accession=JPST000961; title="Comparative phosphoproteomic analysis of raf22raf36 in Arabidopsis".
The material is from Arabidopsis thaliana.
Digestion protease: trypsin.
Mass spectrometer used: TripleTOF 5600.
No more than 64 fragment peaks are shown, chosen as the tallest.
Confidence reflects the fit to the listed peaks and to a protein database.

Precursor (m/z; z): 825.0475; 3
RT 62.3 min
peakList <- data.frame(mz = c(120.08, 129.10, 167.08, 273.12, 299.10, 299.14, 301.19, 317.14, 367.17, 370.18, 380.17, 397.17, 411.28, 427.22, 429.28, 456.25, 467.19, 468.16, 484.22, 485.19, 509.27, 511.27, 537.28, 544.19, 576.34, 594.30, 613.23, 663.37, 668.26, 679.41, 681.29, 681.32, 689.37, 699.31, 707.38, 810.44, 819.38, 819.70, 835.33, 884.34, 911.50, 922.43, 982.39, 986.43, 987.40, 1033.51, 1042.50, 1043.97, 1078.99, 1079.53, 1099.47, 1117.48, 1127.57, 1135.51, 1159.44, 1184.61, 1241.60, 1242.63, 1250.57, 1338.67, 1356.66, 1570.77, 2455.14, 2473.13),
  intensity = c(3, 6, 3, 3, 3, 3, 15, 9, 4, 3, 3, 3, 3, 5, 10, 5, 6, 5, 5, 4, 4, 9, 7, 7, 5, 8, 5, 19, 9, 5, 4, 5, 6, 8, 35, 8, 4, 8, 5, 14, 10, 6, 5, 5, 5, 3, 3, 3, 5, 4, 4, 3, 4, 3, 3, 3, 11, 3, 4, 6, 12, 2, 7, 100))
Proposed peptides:
1. GTGTANQC(+57.02)P(+15.99)TIDGGSETFSFKPGK | 90%
PTMs: carbamidomethylation on C8 and oxidation on P9 | Theoretical neutral mass: 2472.1227 Da | Mass error: -0.8 ppm | Explained intensity: 54% | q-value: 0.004 | Precursor neutral mass: 2472.121 Da | Order not fixed by the main ion series: G1-T4, A5-Q7, C8-P9, T10-I11, S15-E16, G23-K24
Identified fragments: 120.08 imm. F; 129.10 y1-H2O; 299.14 b4-H2O; 301.19 y3; 317.14 b4; 370.18 b5-H2O; 429.28 y4; 456.25 y8 2+; 484.22 b6-H2O; 485.19 b6-NH3; 576.34 y5; 663.37 y6; 810.44 y7; 819.38 precursor-NH3 3+; 911.50 y8; 922.43 y17 2+; 987.40 b10-NH3; 1078.99 y20 2+; 1099.47 b11-H2O; 1117.48 b11; 1127.57 y10; 1135.51 b22 2+; 1184.61 y11; 1241.60 y12; 1356.66 y13; 1570.77 y15; 2473.13 precursor